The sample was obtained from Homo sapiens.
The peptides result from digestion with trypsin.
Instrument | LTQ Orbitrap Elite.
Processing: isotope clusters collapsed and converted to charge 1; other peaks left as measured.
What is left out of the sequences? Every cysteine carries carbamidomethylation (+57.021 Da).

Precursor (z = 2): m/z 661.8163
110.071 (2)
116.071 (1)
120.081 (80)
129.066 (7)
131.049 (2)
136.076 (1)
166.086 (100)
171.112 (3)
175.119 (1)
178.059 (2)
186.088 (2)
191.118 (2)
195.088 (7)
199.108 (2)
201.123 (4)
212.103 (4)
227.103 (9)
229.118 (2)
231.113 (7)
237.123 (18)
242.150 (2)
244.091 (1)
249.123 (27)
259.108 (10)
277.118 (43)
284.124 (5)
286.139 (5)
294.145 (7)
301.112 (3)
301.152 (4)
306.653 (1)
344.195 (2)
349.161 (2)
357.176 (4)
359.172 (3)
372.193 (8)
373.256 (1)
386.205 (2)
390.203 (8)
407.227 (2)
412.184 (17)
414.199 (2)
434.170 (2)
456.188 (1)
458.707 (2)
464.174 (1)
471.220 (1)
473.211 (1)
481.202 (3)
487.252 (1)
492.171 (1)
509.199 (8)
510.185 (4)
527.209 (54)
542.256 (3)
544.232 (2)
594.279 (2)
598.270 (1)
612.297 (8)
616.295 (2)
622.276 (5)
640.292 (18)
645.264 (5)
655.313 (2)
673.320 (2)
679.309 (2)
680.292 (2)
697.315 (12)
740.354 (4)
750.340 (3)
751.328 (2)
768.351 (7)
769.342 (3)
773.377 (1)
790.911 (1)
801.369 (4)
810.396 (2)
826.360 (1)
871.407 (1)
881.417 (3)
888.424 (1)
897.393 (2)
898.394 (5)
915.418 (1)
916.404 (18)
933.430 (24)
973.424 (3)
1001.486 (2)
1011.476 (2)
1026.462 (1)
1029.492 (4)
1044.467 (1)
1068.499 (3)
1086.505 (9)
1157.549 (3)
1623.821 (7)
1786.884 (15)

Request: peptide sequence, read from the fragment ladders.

The precursor appears at m/z 661.8163 with charge 2+; its neutral mass is 1321.618 Da.

y ions, from the C-terminus, starting at water plus a proton (19.018):
y1 166.086: +147.068 = F
y2 237.123: +71.037 = A
y3 294.145: +57.022 = G
y4 407.227: +113.082 = L/I
y? 933.430: +526.203 = an unresolved gap
Step from the last y ion to MH+: 389.20 = an unresolved gap

The b-ion series, read from the N-terminus, with a start of 1.007 (one proton):
b2 277.118: +276.111 = maybe E + F; order not shown
b3 390.203: +113.085 = L/I
b4 487.252: +97.049 = P
b5 616.295: +129.043 = E
b6 673.320: +57.025 = G
b8 916.404: +243.084 = maybe D + Q, or E + N, or G + W; order not shown
b9 1029.492: +113.088 = L/I
b10 1086.505: +57.013 = G
b11 1157.549: +71.044 = A
What remains between the final b ion and the whole peptide (MH+, less water)? 147.07 = F

What the steps support is [276.111]LPEG[243.084]LGAF; they leave the rest open. L stands for leucine or isoleucine, which have the same mass.

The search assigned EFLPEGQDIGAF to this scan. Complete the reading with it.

276.111 Da is EF, whose residues add up to 276.111.
243.084 Da is QD, whose residues add up to 243.086.
Peptide mass: 1321.619 Da (calculated).

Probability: 99%
Marked peaks: immonium F 120.081; GA internal 129.066; y1+ 166.086; IG internal 171.112; GQ internal 186.088; PE-CO internal 199.108; DI-CO internal 201.123; PE internal 227.103; DI internal 229.118; y2+ 237.123; IGA internal 242.150; QD internal 244.091; a2+ 249.123; b2-H2O+ 259.108; b2+ 277.118; PEG internal 284.124; DIG internal 286.139; y3+ 294.145; GQD internal 301.112; QDI internal 357.176; b3-H2O+ 372.193; b3+ 390.203; y4+ 407.227; PEGQ internal 412.184; GQDI internal 414.199; b4+ 487.252; PEGQD internal 527.209; b5+ 616.295; PEGQDI internal 640.292; b6-H2O+ 655.313; b6+ 673.320; b8-H2O+ 898.394; y9-H2O+ 915.418; b8+ 916.404; y9+ 933.430; b9-H2O+ 1011.476; b9+ 1029.492; b10-H2O+ 1068.499; b10+ 1086.505; b11+ 1157.549